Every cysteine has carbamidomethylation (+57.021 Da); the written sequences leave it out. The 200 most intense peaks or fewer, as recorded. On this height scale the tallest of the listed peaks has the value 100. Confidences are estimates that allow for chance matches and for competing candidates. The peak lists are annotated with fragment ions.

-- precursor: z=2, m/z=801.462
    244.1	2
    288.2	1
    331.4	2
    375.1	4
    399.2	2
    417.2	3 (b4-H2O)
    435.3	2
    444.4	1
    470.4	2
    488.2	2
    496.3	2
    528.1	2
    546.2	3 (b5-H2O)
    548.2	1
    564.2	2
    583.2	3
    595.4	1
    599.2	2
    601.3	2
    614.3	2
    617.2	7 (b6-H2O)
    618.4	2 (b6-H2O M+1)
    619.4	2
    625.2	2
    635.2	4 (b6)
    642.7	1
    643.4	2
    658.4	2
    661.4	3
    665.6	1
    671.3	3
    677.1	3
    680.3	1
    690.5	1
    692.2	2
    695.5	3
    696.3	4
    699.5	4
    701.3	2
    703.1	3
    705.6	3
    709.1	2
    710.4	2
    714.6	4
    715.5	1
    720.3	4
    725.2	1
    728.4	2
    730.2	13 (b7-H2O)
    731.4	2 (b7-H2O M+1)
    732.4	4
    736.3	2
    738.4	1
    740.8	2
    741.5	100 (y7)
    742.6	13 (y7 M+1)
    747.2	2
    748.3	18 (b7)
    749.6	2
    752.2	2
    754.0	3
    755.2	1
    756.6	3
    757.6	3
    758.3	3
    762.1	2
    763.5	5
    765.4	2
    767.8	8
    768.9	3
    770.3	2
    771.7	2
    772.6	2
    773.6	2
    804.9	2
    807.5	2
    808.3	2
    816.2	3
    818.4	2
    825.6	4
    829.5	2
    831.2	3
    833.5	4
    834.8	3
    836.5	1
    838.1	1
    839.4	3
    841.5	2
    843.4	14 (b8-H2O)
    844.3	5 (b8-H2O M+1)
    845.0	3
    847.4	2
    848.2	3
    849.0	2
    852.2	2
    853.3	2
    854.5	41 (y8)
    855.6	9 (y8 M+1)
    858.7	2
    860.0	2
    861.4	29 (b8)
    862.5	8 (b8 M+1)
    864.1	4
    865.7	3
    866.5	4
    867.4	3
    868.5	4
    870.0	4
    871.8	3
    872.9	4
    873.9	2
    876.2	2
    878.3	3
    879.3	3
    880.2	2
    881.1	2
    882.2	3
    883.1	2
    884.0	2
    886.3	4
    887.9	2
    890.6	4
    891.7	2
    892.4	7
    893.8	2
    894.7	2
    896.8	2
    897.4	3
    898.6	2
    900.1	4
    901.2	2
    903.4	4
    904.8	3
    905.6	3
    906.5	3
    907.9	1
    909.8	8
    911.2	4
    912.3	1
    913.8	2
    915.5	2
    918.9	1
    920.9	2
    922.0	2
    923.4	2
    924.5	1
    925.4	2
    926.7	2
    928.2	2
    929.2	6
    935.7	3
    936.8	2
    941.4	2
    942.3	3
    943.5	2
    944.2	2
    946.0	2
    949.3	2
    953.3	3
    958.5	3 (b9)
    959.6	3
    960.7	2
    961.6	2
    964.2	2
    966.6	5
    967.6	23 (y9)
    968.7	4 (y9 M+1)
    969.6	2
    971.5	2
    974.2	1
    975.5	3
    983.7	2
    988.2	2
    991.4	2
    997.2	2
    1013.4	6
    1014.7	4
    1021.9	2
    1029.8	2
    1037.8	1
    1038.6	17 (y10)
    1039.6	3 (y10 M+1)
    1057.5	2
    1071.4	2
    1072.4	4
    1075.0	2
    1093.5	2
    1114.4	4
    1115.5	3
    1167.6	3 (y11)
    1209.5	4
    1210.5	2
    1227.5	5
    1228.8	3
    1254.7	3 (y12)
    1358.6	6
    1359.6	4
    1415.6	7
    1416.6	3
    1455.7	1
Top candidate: EAFSEALIPSLLALK
ID confidence: 99%
Modifications: none
Molecular formula: C75H124N16O22
Monoisotopic mass: 1600.9076 Da
Share of listed intensity explained: 41%
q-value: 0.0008
Protein match: Saccharopine dehydrogenase [NAD(+), L-lysine-forming] (lys3, Q09694)
Specificity: one end was not made by the enzyme
Order not fixed by the main ion series: E1-F3, S10-K15

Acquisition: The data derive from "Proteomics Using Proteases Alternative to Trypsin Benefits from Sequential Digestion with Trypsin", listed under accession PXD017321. Sample organism: Schizosaccharomyces pombe OY26. Sample details: strain: oy26; material: whole cell lysate; extract: in-gel digest with AspN. Enzymatic digestion was performed using Asp-N. Precursors were fragmented using CID; instrument: LTQ Orbitrap Elite. Fragment m/z values are accurate only to about 0.5.